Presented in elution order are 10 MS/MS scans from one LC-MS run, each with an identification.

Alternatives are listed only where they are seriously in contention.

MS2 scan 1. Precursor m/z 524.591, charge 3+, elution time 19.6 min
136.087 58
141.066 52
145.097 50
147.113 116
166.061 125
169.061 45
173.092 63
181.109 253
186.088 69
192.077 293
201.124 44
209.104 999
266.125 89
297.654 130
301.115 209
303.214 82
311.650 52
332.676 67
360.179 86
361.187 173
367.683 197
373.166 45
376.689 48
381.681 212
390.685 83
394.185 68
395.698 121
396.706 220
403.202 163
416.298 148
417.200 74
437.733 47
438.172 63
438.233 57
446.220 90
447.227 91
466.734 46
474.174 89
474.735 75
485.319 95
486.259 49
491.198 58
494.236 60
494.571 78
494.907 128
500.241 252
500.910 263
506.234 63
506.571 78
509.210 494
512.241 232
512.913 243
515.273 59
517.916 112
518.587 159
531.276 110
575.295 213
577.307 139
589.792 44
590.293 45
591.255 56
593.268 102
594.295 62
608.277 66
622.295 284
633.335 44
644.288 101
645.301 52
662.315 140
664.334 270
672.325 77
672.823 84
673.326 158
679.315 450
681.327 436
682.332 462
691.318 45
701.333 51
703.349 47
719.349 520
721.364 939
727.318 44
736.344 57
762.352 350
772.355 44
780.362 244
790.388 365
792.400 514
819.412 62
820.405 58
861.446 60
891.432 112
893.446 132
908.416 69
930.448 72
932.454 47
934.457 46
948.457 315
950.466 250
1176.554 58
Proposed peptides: {"AHGQDLGTAGSC[+58.0055]LRK": 0.90}
Marked peaks:
- y1, 147.113
- y2, 303.214
- y3, 416.298
- y4, 577.307
- y5^2, 332.676
- y6, 721.364
- y6^2, 361.187
- y7, 792.400
- y7^2, 396.706
- y8, 893.446
- y8^2, 447.227
- y9, 950.466
- y11^2, 589.792
- y13^2, 682.332
- y14^3, 500.910
- b2, 209.104
- b3, 266.125
- b4, 394.185
- b5, 509.210
- b6, 622.295
- b6^2, 311.650
- b7, 679.315
- b8, 780.362
- b8^2, 390.685
- b10, 908.416
- y6-H2O, 703.349
- y9-H2O, 932.454
- y9-H2O^2, 466.734
- y13-H2O^2, 673.326
- b5-H2O, 491.198
- b8-H2O, 762.352
- b8-H2O^2, 381.681
- b9-H2O^2, 417.200
- a2, 181.109
- a6, 594.295
- prec-H2O^3, 518.587
- TA-CO internal, 145.097
- TA internal, 173.092
- GQ internal, 186.088
- GQD internal, 301.115
- HGQD internal, 438.172
- y11^2 iso1, 590.293

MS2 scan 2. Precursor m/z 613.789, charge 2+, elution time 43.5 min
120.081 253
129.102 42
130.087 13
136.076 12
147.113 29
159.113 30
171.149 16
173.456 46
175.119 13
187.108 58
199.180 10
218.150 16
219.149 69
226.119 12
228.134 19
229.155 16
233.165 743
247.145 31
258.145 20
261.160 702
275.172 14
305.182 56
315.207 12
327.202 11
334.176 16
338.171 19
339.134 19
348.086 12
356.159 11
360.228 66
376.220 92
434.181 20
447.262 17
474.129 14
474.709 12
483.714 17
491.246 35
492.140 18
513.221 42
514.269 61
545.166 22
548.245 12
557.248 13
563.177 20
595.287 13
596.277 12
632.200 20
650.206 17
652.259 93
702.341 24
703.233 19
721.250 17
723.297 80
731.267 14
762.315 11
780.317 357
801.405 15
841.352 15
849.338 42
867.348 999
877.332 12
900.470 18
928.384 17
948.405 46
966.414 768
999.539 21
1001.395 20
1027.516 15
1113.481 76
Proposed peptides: {"LFVSGAC[+58.0055]DASAK": 0.90}
Marked peaks:
- y1, 147.113
- y2, 218.150
- y3, 305.182
- y4, 376.220
- y5, 491.246
- y6, 652.259
- y7, 723.297
- y8, 780.317
- y9, 867.348
- y9^2, 434.181
- y10, 966.414
- y10^2, 483.714
- y11, 1113.481
- y11^2, 557.248
- b2, 261.160
- b3, 360.228
- b4, 447.262
- y1-H2O, 129.102
- y1-NH3, 130.087
- y8-H2O, 762.315
- y9-H2O, 849.338
- y10-H2O, 948.405
- y10-H2O^2, 474.709
- y11-H2O^2, 548.245
- a2, 233.165
- VS-CO internal, 159.113
- VS internal, 187.108
- FV-CO internal, 219.149
- FV internal, 247.145
- FVS internal, 334.176
- AC[+58.0055]D internal, 348.086
- imm(F), 120.081
Apparently also in the isolation window: VQVVVPEAETR (2+), giving y1 175.119, b2 228.134, b3 327.202, y6 702.341, y7 801.405, y8 900.470, y9 999.539

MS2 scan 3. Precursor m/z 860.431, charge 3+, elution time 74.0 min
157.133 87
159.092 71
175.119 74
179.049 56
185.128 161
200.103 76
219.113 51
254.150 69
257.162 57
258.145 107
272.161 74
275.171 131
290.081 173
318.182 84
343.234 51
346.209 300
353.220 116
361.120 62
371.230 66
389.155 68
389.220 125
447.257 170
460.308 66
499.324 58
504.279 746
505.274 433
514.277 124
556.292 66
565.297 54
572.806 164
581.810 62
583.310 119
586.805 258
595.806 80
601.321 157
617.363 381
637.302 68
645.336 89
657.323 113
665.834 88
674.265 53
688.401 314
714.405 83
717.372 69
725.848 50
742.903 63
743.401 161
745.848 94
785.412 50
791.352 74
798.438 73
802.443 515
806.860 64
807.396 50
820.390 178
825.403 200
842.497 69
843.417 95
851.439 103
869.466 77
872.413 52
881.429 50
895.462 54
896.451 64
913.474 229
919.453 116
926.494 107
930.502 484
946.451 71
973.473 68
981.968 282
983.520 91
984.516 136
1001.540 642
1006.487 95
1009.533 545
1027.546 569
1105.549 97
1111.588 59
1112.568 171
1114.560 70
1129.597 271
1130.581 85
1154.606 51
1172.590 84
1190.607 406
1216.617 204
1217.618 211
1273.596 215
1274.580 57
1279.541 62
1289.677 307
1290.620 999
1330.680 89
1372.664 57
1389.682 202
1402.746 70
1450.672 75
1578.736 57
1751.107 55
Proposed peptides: {"IASVKPSDAGTYVC[+58.0055]QAQNALGTAQK": 0.90}
Marked peaks:
- y2, 275.171
- y3, 346.209
- y4, 447.257
- y5, 504.279
- y6, 617.363
- y7, 688.401
- y8, 802.443
- y9, 930.502
- y10, 1001.540
- y11, 1129.597
- y11^2, 565.297
- y12, 1290.620
- y13, 1389.682
- b2, 185.128
- b3, 272.161
- b4, 371.230
- b5, 499.324
- b8, 798.438
- b9, 869.466
- b10, 926.494
- b11, 1027.546
- b11^2, 514.277
- b12, 1190.607
- b12^2, 595.806
- b13, 1289.677
- b13^2, 645.336
- b14^2, 725.848
- b15, 1578.736
- b16^2, 825.403
- b18^2, 946.451
- b19^2, 981.968
- y2-H2O, 257.162
- y2-NH3, 258.145
- y8-NH3, 785.412
- y9-NH3, 913.474
- y10-H2O, 983.520
- y10-NH3, 984.516
- y11-H2O, 1111.588
- y11-NH3, 1112.568
- y11-H2O^2, 556.292
- y12-NH3, 1273.596
- y12-NH3^2, 637.302
- y13-NH3, 1372.664
- b3-H2O, 254.150
- b4-H2O, 353.220
- b11-H2O, 1009.533
- b11-H2O^2, 505.274
- b12-H2O, 1172.590
- b12-H2O^2, 586.805
- a2, 157.133
- a4, 343.234
- QA internal, 200.103
- C[+58.0055]Q internal, 290.081
- C[+58.0055]QA internal, 361.120
- VC[+58.0055]Q internal, 389.155
- y12-NH3 iso1, 1274.580

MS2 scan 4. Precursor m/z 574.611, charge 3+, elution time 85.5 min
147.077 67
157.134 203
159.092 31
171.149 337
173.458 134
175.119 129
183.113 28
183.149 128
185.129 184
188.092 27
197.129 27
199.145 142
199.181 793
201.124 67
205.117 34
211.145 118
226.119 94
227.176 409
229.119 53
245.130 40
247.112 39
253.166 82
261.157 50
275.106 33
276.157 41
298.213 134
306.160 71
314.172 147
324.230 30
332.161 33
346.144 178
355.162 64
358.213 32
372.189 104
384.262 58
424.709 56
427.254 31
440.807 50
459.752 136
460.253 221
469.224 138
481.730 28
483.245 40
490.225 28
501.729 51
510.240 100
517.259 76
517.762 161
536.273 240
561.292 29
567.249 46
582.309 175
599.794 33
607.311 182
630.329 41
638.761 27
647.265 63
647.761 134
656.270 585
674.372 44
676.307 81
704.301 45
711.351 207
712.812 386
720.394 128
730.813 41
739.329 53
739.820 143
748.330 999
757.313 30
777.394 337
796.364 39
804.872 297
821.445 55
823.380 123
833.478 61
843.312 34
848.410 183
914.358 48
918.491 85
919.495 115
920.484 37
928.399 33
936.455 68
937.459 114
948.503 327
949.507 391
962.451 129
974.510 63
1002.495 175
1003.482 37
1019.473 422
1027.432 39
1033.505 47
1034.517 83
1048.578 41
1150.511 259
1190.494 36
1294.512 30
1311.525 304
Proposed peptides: {"ILALC[+58.0055]MGNHELYMR": 0.90}
Marked peaks:
- y1, 175.119
- y2, 306.160
- y3, 469.224
- y4, 582.309
- y5, 711.351
- y6, 848.410
- y6^2, 424.709
- y7, 962.451
- y7^2, 481.730
- y8, 1019.473
- y8^2, 510.240
- y9, 1150.511
- y10, 1311.525
- y10^2, 656.270
- y11^2, 712.812
- y12^2, 748.330
- y13^2, 804.872
- b2, 227.176
- b3, 298.213
- y8-NH3^2, 501.729
- y9-NH3^2, 567.249
- y10-NH3, 1294.512
- y10-H2O^2, 647.265
- y10-NH3^2, 647.761
- y11-NH3^2, 704.301
- y12-H2O^2, 739.329
- y12-NH3^2, 739.820
- y13-NH3^2, 796.364
- a2, 199.181
- LA-CO internal, 157.134
- LA internal, 185.129
- LC[+58.0055]-CO internal, 247.112
- LC[+58.0055] internal, 275.106
- ALC[+58.0055] internal, 346.144

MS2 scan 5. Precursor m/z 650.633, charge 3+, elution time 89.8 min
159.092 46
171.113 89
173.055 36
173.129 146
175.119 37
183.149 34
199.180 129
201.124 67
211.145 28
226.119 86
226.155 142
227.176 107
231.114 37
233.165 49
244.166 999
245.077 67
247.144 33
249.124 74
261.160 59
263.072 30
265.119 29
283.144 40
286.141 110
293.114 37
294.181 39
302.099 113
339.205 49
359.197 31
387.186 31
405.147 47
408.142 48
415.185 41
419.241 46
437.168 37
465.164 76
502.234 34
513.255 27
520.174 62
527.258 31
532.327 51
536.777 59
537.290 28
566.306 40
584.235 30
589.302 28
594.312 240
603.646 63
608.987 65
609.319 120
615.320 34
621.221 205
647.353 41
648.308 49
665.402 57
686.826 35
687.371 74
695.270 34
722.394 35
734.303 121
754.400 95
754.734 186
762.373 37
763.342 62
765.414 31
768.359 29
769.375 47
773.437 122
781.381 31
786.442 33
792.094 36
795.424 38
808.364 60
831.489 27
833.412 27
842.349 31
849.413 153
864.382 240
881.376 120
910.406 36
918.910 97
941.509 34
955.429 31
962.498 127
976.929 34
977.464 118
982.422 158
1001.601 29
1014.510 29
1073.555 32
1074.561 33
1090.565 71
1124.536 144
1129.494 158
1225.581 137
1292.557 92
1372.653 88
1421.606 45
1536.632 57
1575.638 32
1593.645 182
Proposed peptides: {"IGDEYFTFITDC[+58.0055]KDPK": 0.90}
Marked peaks:
- y2, 244.166
- y3, 359.197
- y5, 648.308
- y6, 763.342
- y7, 864.382
- y8, 977.464
- y9, 1124.536
- y10, 1225.581
- y11, 1372.653
- y11^2, 686.826
- y12^2, 768.359
- y15^2, 918.910
- b2, 171.113
- b3, 286.141
- b4, 415.185
- y2-H2O, 226.155
- y15-NH3^2, 910.406
- b7-H2O, 808.364
- b8-H2O, 955.429
- a4, 387.186
- GDE internal, 302.099
- DC[+58.0055]K internal, 405.147
- DEY internal, 408.142
- GDEY internal, 465.164
- DC[+58.0055]KD internal, 520.174

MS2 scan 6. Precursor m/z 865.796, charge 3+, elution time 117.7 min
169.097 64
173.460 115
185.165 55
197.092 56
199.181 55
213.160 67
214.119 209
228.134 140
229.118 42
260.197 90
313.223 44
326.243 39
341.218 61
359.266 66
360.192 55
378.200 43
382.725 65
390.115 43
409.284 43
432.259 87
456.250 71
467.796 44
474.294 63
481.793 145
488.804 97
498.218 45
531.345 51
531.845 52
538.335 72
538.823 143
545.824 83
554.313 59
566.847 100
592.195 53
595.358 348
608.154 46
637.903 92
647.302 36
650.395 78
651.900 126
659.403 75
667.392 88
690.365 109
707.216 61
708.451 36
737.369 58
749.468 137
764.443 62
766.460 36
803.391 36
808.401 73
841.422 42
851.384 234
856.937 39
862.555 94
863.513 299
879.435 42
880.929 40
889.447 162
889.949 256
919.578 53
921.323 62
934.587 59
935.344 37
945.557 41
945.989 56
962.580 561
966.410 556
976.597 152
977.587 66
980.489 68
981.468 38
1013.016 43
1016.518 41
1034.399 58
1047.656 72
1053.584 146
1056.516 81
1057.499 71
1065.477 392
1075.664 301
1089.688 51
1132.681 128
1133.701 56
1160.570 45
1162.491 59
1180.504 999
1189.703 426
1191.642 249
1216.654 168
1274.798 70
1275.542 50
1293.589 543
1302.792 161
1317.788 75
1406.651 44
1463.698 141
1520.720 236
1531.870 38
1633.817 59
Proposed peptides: {"VNPSRLPVVIGGLLDVDC[+58.0055]SEDVIK": 0.90}
Marked peaks:
- y2, 260.197
- y3, 359.266
- y4, 474.294
- y6, 690.365
- y7, 851.384
- y8, 966.410
- y9, 1065.477
- y10, 1180.504
- y11, 1293.589
- y11^2, 647.302
- y13, 1463.698
- y14, 1520.720
- y22^2, 1191.642
- b2, 214.119
- b6, 667.392
- b7, 764.443
- b7^2, 382.725
- b8, 863.513
- b8^2, 432.259
- b9, 962.580
- b9^2, 481.793
- b10, 1075.664
- b10^2, 538.335
- b11, 1132.681
- b11^2, 566.847
- b12, 1189.703
- b12^2, 595.358
- b13, 1302.792
- b13^2, 651.900
- y10-H2O, 1162.491
- y15-H2O^2, 808.401
- b2-NH3, 197.092
- b9-NH3, 945.557
- a9, 934.587
- a10, 1047.656
- a13, 1274.798
- VI-CO internal, 185.165
- VI internal, 213.160
- IGG internal, 228.134
- LD internal, 229.118
- IGGL internal, 341.218
- LPVV internal, 409.284
- PSRLPV internal, 650.395
- b11 iso1, 1133.701

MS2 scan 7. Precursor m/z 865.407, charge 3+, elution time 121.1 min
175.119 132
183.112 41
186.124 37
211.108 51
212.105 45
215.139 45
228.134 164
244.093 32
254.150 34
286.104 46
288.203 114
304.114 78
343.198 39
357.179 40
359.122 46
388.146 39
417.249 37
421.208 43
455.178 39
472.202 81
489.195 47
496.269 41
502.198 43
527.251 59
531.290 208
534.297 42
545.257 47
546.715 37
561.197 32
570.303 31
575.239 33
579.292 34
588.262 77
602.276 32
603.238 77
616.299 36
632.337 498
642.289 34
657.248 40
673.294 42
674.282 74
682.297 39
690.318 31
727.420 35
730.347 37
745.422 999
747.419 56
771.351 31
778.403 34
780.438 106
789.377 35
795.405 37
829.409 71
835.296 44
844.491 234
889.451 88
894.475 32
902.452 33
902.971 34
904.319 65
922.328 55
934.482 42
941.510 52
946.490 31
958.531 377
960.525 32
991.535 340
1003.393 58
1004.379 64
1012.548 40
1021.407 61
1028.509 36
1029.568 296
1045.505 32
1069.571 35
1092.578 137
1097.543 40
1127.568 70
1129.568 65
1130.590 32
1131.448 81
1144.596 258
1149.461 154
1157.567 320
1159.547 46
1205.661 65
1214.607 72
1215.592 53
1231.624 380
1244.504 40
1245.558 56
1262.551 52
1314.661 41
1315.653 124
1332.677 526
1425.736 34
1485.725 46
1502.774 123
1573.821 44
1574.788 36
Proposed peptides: {"LNEDMAC[+58.0055]SVAGITSDANVLTNELR": 0.90}
Marked peaks:
- y1, 175.119
- y2, 288.203
- y3, 417.249
- y4, 531.290
- y5, 632.337
- y6, 745.422
- y7, 844.491
- y8, 958.531
- y9, 1029.568
- y10, 1144.596
- y11, 1231.624
- y12, 1332.677
- y14, 1502.774
- y15, 1573.821
- b2, 228.134
- b3, 357.179
- b4, 472.202
- b5, 603.238
- b6, 674.282
- b7, 835.296
- b8, 922.328
- b9, 1021.407
- b11, 1149.461
- b12, 1262.551
- y6-H2O, 727.420
- y8-NH3, 941.510
- y9-NH3, 1012.548
- y10-NH3, 1127.568
- y11-NH3, 1214.607
- y12-H2O, 1314.661
- y12-NH3, 1315.653
- y15-H2O^2, 778.403
- b2-NH3, 211.108
- b4-NH3, 455.178
- b6-NH3, 657.248
- b8-H2O, 904.319
- b9-H2O, 1003.393
- b9-NH3, 1004.379
- b11-H2O, 1131.448
- IT internal, 215.139
- NE internal, 244.093
- TSD-H2O internal, 286.104
- TSD internal, 304.114
- AGIT internal, 343.198
- NED internal, 359.122
- SDAN internal, 388.146
- y11-NH3 iso1, 1215.592

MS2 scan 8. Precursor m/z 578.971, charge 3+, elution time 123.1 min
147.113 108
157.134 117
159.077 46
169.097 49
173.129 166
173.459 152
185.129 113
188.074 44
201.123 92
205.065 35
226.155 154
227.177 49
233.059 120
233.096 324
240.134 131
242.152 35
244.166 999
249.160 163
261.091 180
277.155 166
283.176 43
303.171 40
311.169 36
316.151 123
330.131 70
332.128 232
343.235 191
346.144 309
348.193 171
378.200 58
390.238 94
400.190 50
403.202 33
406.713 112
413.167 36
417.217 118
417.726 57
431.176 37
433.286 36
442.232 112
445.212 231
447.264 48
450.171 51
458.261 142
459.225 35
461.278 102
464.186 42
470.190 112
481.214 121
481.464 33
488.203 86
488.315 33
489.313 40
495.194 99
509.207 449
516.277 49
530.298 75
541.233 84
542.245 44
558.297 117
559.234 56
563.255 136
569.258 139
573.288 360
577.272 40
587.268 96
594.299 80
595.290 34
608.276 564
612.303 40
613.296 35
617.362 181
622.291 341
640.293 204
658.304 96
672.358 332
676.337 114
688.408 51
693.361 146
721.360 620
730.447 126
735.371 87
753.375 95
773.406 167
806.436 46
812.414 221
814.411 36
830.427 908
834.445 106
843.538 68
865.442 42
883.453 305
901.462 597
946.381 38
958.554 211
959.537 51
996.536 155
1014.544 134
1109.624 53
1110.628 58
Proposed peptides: {"VC[+58.0055]ALYILAGTVDDVPK": 0.90}
Marked peaks:
- y1, 147.113
- y2, 244.166
- y3, 343.235
- y4, 458.261
- y5, 573.288
- y6, 672.358
- y7, 773.406
- y8, 830.427
- y9, 901.462
- y10, 1014.544
- b2, 261.091
- b3, 332.128
- b4, 445.212
- b5, 608.276
- b6, 721.360
- b7, 834.445
- y2-H2O, 226.155
- y7-H2O^2, 378.200
- y8-H2O, 812.414
- y8-H2O^2, 406.713
- y9-H2O, 883.453
- y9-H2O^2, 442.232
- y10-H2O, 996.536
- y11-H2O, 1109.624
- a2, 233.096
- a4, 417.217
- a6, 693.361
- AL-CO internal, 157.134
- GT internal, 159.077
- TV-CO internal, 173.129
- AL internal, 185.129
- TV internal, 201.123
- C[+58.0055]A-CO internal, 205.065
- IL internal, 227.177
- C[+58.0055]A internal, 233.059
- LAG internal, 242.152
- LY-CO internal, 249.160
- LY internal, 277.155
- TVD internal, 316.151
- VDD internal, 330.131
- C[+58.0055]AL internal, 346.144
- ALY internal, 348.193
- LYI internal, 390.238
- TVDD internal, 431.176
- ALYI internal, 461.278
- C[+58.0055]ALY internal, 509.207
- y11-H2O iso1, 1110.628

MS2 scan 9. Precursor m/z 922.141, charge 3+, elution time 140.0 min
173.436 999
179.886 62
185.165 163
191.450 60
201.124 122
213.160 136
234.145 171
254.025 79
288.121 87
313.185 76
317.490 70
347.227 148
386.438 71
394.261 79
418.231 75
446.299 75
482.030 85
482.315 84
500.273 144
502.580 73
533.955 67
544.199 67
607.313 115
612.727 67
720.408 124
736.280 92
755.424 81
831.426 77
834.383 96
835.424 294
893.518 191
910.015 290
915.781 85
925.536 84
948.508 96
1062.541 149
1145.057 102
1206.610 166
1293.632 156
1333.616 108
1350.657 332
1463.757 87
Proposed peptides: {"LVSEAIAAGIFNDLGSGSNIDLC[+58.0055]VISK": 0.90}
Marked peaks:
- y2, 234.145
- y3, 347.227
- y4, 446.299
- y5, 607.313
- y6, 720.408
- y7, 835.424
- y8, 948.508
- y9, 1062.541
- y11, 1206.610
- y12, 1293.632
- y13, 1350.657
- y14, 1463.757
- b2, 213.160
- b5, 500.273
- b8, 755.424
- b10, 925.536
- y13-NH3, 1333.616
- a2, 185.165
- IS internal, 201.124
- SEA internal, 288.121
- IAAG internal, 313.185

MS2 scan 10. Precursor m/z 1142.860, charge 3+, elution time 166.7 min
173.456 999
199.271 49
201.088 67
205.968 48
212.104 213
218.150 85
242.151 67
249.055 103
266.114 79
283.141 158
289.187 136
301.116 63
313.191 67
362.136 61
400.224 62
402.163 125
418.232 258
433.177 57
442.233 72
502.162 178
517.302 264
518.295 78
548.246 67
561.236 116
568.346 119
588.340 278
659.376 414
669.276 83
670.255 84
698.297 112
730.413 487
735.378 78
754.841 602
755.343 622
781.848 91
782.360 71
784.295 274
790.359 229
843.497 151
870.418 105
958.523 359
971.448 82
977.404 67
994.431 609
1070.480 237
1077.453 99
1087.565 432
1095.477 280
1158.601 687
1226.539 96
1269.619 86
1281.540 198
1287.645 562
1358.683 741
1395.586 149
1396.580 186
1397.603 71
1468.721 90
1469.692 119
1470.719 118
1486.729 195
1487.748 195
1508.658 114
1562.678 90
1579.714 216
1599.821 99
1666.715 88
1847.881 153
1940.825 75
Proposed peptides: {"NPAPC[+58.0055]QDPITGENLASC[+58.0055]LQAEAEDIAAAVEAAK": 0.90}
Marked peaks:
- y2, 218.150
- y3, 289.187
- y4, 418.232
- y5, 517.302
- y6, 588.340
- y7, 659.376
- y8, 730.413
- y9, 843.497
- y10, 958.523
- y11, 1087.565
- y12, 1158.601
- y13, 1287.645
- y14, 1358.683
- y15, 1486.729
- y16, 1599.821
- y18, 1847.881
- b2, 212.104
- b3, 283.141
- b6, 669.276
- b7, 784.295
- b9, 994.431
- b10, 1095.477
- b12, 1281.540
- b13, 1395.586
- b14, 1508.658
- b15, 1579.714
- b16, 1666.715
- b18, 1940.825
- y4-H2O, 400.224
- y13-H2O, 1269.619
- y15-H2O, 1468.721
- y15-NH3, 1469.692
- b3-NH3, 266.114
- b9-NH3, 977.404
- b10-H2O, 1077.453
- b15-NH3, 1562.678
- AE internal, 201.088
- LQ internal, 242.151
- SC[+58.0055] internal, 249.055
- GEN internal, 301.116
- LQA internal, 313.191
- SC[+58.0055]L internal, 362.136
- TGEN internal, 402.163
- LASC[+58.0055] internal, 433.177
- LQAE internal, 442.233
- PC[+58.0055]QD internal, 502.162
- PAPC[+58.0055]QD internal, 670.255
- b13 iso1, 1396.580
- b13 iso2, 1397.603
- y15-NH3 iso1, 1470.719
- y15 iso1, 1487.748

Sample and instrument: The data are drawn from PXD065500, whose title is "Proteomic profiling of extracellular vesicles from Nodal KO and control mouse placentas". Sample origin: Mus musculus. Sample details: material: placental extracellular vesicles; time: embryonic day 10.5; extract: size exclusion chromatography EVs, gel band. Proteins were digested with trypsin. Instrument of acquisition: Orbitrap Fusion.